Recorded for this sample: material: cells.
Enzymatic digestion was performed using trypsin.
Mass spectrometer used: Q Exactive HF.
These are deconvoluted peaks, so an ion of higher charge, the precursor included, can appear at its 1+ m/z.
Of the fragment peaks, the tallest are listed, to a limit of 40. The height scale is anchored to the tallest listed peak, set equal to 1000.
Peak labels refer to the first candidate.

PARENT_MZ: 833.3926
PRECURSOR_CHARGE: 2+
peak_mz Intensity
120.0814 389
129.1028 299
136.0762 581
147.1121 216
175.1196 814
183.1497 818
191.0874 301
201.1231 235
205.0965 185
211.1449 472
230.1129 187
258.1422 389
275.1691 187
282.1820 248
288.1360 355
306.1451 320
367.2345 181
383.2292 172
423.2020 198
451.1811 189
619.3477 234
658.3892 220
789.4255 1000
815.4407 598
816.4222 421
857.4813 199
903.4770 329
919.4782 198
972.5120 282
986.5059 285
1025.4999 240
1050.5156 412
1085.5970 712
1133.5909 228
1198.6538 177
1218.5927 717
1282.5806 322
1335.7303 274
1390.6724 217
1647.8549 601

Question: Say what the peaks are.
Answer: y1 147.1121; y2 275.1691; y7 658.3892; y8 789.4255; y10 903.4770; y11 1050.5156; b2 205.0965; b3 306.1451; y1-H2O 129.1028; y2-NH3 258.1422; y11-CH4SO 986.5059; b3-H2O 288.1360; immonium F 120.0814; immonium Y 136.0762

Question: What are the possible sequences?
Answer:
1. FGTYFM[Oxidation]GGMGAAALQK (confidence 95%)

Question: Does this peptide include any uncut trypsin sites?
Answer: No missed cleavages.

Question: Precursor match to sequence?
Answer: Calculated m/z: 833.3918; error: +0.9 ppm.